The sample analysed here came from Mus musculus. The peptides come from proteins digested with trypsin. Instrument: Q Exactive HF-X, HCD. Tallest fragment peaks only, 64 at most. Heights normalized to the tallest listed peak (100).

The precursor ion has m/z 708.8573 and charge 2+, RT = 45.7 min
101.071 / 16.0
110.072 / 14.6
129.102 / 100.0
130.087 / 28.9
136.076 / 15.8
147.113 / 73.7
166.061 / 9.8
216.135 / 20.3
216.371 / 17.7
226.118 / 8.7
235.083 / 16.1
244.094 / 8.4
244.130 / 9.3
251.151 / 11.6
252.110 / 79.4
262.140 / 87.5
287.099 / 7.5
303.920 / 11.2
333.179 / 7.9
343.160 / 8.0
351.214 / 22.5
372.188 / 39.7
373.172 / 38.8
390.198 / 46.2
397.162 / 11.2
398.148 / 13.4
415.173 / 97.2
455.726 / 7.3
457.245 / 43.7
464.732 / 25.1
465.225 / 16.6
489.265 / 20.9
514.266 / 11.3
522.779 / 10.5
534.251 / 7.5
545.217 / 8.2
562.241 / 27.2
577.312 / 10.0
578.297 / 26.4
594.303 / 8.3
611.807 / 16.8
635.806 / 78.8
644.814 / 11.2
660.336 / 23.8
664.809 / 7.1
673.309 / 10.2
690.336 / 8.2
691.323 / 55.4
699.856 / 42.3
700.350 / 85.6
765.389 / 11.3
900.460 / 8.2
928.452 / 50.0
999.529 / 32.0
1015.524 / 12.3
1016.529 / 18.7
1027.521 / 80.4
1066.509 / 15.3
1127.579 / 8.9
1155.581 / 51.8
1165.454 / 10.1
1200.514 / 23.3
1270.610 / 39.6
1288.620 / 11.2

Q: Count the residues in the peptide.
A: 12 residues.

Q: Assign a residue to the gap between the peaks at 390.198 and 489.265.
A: They sit 99.067 apart, and that matches valine (V) (residue mass 99.068).

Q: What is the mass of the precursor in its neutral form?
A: Taking the proton mass 1.00728 off the m/z and then multiplying by 2 gives 1415.700 Da.

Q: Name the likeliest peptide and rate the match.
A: PPRPETSYVQDK (near certain, 99%)

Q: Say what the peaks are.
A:
y1: 147.113
y2: 262.140
y3: 390.198
y4: 489.265
y9: 1066.509
y10^2: 611.807
y11^2: 660.336
b3: 351.214
b5: 577.312
b7: 765.389
b8: 928.452
b8^2: 464.732
b9: 1027.521
b9^2: 514.266
b10: 1155.581
b10^2: 578.297
b11: 1270.610
b11^2: 635.806
y1-18: 129.102
y1-17: 130.087
y2-18: 244.130
y3-18: 372.188
y3-17: 373.172
b8-18^2: 455.726
a8: 900.460
a9: 999.529
a10: 1127.579
parent-18^2: 699.856
parent-17^2: 700.350
int(QD): 244.094
int(VQD): 343.160
imm(Q): 101.071
imm(Y): 136.076

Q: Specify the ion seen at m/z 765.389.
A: The signal at m/z 765.389 corresponds to b7, namely the first 7 residues (PPRPETS), charge 1+.

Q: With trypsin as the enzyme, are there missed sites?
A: It has none.

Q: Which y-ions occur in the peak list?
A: y1, y2, y3, y4, y9, y10 and y11.

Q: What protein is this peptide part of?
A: Calcium-activated chloride channel regulator 1 (Clca1, Q9D7Z6), residues 712 to 723.